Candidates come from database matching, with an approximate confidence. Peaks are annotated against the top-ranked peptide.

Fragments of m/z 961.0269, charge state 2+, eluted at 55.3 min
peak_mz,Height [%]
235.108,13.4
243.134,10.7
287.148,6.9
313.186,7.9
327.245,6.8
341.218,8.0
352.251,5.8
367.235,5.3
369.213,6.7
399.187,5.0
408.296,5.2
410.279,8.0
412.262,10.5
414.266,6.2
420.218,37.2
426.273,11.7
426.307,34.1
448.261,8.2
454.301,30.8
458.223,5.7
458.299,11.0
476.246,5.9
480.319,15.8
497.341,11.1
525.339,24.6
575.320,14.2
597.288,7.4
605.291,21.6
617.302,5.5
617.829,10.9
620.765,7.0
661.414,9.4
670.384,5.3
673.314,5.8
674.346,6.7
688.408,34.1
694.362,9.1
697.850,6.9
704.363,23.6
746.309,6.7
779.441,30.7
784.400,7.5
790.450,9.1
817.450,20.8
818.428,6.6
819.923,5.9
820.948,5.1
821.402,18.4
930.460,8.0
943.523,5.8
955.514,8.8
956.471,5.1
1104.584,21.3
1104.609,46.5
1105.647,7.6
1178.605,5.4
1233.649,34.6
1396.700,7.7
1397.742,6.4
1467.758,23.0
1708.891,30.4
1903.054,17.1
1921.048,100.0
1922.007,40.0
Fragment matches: prec (1921.048), y10 (1104.609), y4 (420.218), y11 (1233.649), a5 (426.307), b7 (688.408), b5 (454.301), y7 (779.441), y16 (1708.891), b6 (525.339), y13 (1467.758), b8 (817.450), a6 (497.341), b4 (341.218), internal-AGLA (313.186), y12 (1396.700), b7-H2O (670.384)
Putative peptide: VLAGLAYEPDLFLVSSAR (confidence 90%)
Monoisotopic mass: 1920.0357 Da | Explained intensity: 51% | Cleavages seen: 8 of 17 | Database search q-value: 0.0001 | Observed mass: 1920.039 Da | Order not fixed by the main ion series: V1-L2, A3-G4, P9-L11, F12-V14, S15-R18

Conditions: The analysed material came from Caulobacter vibrioides NA1000. Periplasmic/OM extraction with Zwittergent, FASP digestion with trypsin or trypsin/Glu-C, nanoElute C18 column, timsTOF Pro PASEF, Mascot search. Experimental condition: strain: NA1000; medium: PYE. The digesting enzyme was trypsin. Spectra were acquired on timsTOF Pro.